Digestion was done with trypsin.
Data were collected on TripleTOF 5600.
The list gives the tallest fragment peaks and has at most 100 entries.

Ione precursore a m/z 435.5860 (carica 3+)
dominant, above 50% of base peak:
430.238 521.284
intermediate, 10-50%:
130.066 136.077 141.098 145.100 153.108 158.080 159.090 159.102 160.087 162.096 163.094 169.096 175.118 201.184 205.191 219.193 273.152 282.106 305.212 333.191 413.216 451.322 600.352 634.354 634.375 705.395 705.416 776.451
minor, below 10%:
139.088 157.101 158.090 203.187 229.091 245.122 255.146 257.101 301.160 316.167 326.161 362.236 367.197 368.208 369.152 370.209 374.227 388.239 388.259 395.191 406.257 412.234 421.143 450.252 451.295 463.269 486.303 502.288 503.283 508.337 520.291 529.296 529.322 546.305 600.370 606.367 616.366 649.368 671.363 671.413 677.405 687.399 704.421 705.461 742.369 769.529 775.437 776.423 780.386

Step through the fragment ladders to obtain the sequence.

Charge 3+ and m/z 435.5860 put the neutral mass of the precursor at 1303.736 Da.

We read the y series from the C-terminus, starting from water plus a proton (19.018):
y1 175.118: +156.100 = R
y3 333.191: +158.073 = a gap (could be A + S, or G + T, in either order)
y4 430.238: +97.047 = P
y6 600.352: +170.114 = a gap (could be A + V, or G + L/I, in either order)
The whole peptide (MH+) lies 704.39 above the last y ion, matching a gap, left open

b ladder (N-terminus first), start = proton (1.007):
b1 406.257: +405.250 = T with the terminal +304.21
b2 521.284: +115.027 = D
b3 634.375: +113.091 = L/I
b4 705.416: +71.041 = A
b5 776.451: +71.035 = A

Between the cleavages of b 776.451 and y 430.238, by the precursor mass: 99.06 = V

From these steps alone: (+304.21)-TDLAAVP<gap 158.073>R. Leu and Ile weigh the same, so both are written L.

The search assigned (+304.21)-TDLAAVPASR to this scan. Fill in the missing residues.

The gap of 158.073 is AS, calculated 158.069.
Peptide mass: 1303.740 Da (calculated).

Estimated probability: 99%
Marked peaks:
521.28 → b2
430.24 → y4
634.38 → b3
175.12 → y1
413.22 → y4-NH3
333.19 → y3
705.42 → b4
776.45 → b5
169.10 → internal PA
305.21 → whole tag
600.35 → y6
245.12 → y2-NH3
406.26 → b1
158.09 → y1-NH3
606.37 → a3
616.37 → b3-H2O
412.23 → y4-H2O
450.25 → y9++
503.28 → b2-H2O
687.40 → b4-H2O
316.17 → y3-NH3